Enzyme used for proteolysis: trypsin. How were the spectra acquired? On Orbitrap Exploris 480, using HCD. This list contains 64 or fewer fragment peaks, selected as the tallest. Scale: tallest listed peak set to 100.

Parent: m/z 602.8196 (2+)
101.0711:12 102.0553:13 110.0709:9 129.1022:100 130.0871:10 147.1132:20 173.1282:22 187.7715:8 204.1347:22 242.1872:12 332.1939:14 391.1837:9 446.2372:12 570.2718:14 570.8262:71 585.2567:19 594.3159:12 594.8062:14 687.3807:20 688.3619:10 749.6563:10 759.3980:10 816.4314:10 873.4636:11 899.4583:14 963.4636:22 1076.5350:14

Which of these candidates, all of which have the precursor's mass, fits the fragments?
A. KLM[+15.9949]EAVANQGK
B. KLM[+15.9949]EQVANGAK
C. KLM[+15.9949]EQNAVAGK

A, namely KLM[+15.9949]EAVANQGK.

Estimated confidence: very high
Assigned peaks:
imm(Q)	101.0711
imm(E)	102.0553
y1-H2O	129.1022
y1-NH3	130.0871
y1	147.1132
y2	204.1347
b2	242.1872
y3	332.1939
y4	446.2372
parent-CH4SO²⁺	570.8262
parent-NH3²⁺	594.3159
y7	687.3807
b6	688.3619
b7	759.3980
y8	816.4314
b8	873.4636
y9-CH4SO	899.4583
y9	963.4636
y10	1076.5350